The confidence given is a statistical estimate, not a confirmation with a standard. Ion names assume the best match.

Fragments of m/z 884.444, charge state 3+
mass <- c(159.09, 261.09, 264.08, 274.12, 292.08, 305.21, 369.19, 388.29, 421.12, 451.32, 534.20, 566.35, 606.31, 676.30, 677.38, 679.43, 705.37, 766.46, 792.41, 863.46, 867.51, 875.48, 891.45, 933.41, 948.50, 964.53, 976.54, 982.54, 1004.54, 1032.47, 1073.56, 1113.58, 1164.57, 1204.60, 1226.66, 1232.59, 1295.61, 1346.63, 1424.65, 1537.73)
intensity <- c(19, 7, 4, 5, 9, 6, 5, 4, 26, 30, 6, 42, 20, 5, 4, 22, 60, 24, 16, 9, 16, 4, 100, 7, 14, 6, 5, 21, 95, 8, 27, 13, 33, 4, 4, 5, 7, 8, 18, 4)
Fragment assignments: {"y5": 676.30, "y7": 933.41, "y8": 1032.47, "y10": 1232.59, "y11": 1346.63, "b4": 677.38, "b5": 792.41, "b7": 948.50, "Imm-W": 159.09, "tag ion": 305.21}
Best hit: [TMTpro]-GTDVDVGPFLNSLVQEGEWER
ID confidence: 90%
Chemical formula: C111[13C]7H180N28[15N]2O39
Share of listed intensity explained: 13%
Bond coverage: 8 of 20
Precursor neutral mass: 2650.310 Da
Order not fixed by the main ion series: G1-V4, V6-G7, P8-L10, S12-L13, Q15-E16, G17-R21
Probably mixed in: [TMTpro]-EGDVWIC[Carbamidomethyl]MELMDTSLDK[TMTpro], 3+, precursor 884.11. Ions: y1 451.32, y2 566.35, b3 606.31, y3 679.43, b4 705.37, y4 766.46, y5 867.51, b5 891.45, y6 982.54, b6 1004.54, y7 1113.58, b7 1164.57, y8 1226.66, b8 1295.61, b9 1424.65, b10 1537.73

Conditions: Organism of origin: Rattus norvegicus. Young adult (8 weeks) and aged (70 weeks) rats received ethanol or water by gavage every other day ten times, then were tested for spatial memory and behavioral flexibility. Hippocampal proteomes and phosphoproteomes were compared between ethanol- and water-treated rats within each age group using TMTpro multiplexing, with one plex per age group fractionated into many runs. Sample conditions: material: hippocampus; time: aged (70 weeks old at start); tmt mix: ethanol gavage and water gavage rats; fraction: 21. Proteins were proteolysed with trypsin. Recorded on Q Exactive HF.